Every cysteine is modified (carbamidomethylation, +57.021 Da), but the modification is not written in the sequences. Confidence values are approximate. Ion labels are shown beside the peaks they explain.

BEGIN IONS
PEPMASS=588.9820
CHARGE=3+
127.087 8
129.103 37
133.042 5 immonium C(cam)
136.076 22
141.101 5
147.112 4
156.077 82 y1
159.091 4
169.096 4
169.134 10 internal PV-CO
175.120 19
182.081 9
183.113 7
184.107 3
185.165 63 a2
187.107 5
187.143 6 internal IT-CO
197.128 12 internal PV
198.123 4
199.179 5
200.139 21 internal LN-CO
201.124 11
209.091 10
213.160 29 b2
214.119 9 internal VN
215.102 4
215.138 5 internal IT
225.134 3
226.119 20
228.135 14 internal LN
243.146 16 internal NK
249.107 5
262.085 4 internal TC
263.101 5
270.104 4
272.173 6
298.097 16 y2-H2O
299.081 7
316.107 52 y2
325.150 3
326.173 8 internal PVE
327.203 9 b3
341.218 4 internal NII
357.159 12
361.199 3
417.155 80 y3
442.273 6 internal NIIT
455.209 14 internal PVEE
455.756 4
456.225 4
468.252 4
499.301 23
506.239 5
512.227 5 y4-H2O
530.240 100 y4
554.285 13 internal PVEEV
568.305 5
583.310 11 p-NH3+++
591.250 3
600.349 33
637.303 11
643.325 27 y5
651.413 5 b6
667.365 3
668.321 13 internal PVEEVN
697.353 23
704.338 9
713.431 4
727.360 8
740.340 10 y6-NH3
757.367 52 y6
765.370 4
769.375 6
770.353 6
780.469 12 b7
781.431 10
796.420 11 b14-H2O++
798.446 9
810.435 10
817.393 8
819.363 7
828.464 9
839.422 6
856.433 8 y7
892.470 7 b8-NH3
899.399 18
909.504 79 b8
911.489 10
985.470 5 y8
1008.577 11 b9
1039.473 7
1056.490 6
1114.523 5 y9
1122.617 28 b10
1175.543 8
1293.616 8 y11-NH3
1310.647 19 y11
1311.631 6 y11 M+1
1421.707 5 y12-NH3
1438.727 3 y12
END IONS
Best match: VLNKPVEEVNIITCH
Certainty: 0.99
Lower-ranked matches: none in contention
Modifications: only the fixed ones
Mass error: +0.1 ppm
Bonds covered: 12 of 14
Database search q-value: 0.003
Specificity: one end was not made by the enzyme

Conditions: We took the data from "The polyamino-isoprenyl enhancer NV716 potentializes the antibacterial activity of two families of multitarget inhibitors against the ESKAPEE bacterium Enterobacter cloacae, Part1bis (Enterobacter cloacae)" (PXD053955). The sample originates from Enterobacter cloacae. Experimental condition: strain: ATCC 23355; material: cell lysate; extract: streptavidin enrichment of click-labelled proteins. The peptides result from digestion with trypsin. Acquisition instrument: Q Exactive Plus. Peaks come from MaxQuant's processed lists, in which most multiply charged fragments are given as 1+.